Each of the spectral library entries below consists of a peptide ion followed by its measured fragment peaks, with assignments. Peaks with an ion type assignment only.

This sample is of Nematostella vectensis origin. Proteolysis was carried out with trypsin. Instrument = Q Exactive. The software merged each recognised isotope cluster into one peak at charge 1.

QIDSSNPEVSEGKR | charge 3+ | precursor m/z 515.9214
(157.061 35) (SS-18 internal)
(175.071 91) (SS internal)
(175.119 117) (y1)
(185.056 32) (DS-18 internal)
(199.108 87) (PE-28 internal)
(202.082 28) (SN internal)
(203.066 60) (DS internal)
(214.155 141) (a2)
(224.139 39) (b2-18)
(225.123 116) (b2-17)
(227.103 164) (PE internal)
(242.150 28) (b2)
(288.659 45) (y5^2)
(326.171 33) (PEV internal)
(338.193 23) (y6^2)
(339.166 25) (b3-18)
(340.149 68) (b3-17)
(360.234 104) (y3)
(404.140 13) (DSSN internal)
(426.200 25) (b4-18)
(442.234 14) (y8-18^2)
(559.282 48) (y5-17)
(576.310 406) (y5)
(627.272 304) (b6-18)
(644.294 25) (y12-17^2)
(675.377 394) (y6)
(724.328 18) (b7-18)
(786.409 35) (y7-18)
(804.420 125) (y7)
(853.371 71) (b8-18)
(901.473 1000) (y8)
(998.494 35) (y9-17)
(1015.518 104) (y9)
(1102.549 91) (y10)
(1172.564 21) (y11-17)
(1189.581 89) (y11)
(1304.604 150) (y12)
Match probability: 0.99

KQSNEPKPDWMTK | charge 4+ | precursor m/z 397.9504
(120.081 48) (b2-18^2)
(129.102 1000) (y1-18)
(130.086 154) (y1-17)
(147.113 258) (y1)
(159.092 416) (imm(W))
(185.092 32) (PD-28 internal)
(202.083 25) (SN internal)
(205.099 40) (MT-28 internal)
(213.087 90) (PD internal)
(216.098 24) (QS internal)
(226.155 207) (PK internal)
(230.150 87) (y2-18)
(233.095 32) (MT internal)
(239.150 60) (b2-18)
(240.135 71) (b2-17)
(248.161 340) (y2)
(257.160 47) (b2)
(274.630 36) (y4-17^2)
(344.193 29) (b3)
(361.190 32) (y3-18)
(379.201 277) (y3)
(438.233 65) (PKPD internal)
(441.210 177) (b4-17)
(453.229 30) (y7^2)
(458.235 104) (b4)
(501.756 41) (y8^2)
(565.279 110) (y4)
(570.255 61) (b5-17)
(587.279 71) (b5)
(624.312 32) (PKPDW internal)
(680.308 24) (y5)
(759.350 51) (y6-18)
(777.359 403) (y6)
(1007.484 81) (b9-17)
(1024.506 136) (b9)
(1113.536 66) (y9-18)
Match probability: 0.99

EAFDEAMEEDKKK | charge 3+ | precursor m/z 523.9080
(120.081 1000) (imm(F))
(129.102 377) (y1-18)
(130.087 96) (y1-17)
(147.113 174) (y1)
(173.092 129) (a2)
(183.077 138) (b2-18)
(201.087 60) (b2)
(217.080 74) (DE-28 internal)
(235.108 57) (FD-28 internal)
(245.076 164) (DE internal)
(257.197 44) (y2-18)
(263.102 130) (FD internal)
(275.208 55) (y2)
(316.114 215) (DEA internal)
(403.302 61) (y3)
(685.316 69) (y11^2)
(685.824 75) (y11^2+i)
(758.399 58) (y6-18)
(776.410 166) (y6)
(907.453 214) (y7)
(978.491 258) (y8)
(1089.524 212) (y9-18)
(1107.534 155) (y9)
(1222.561 445) (y10)
Match probability: 0.99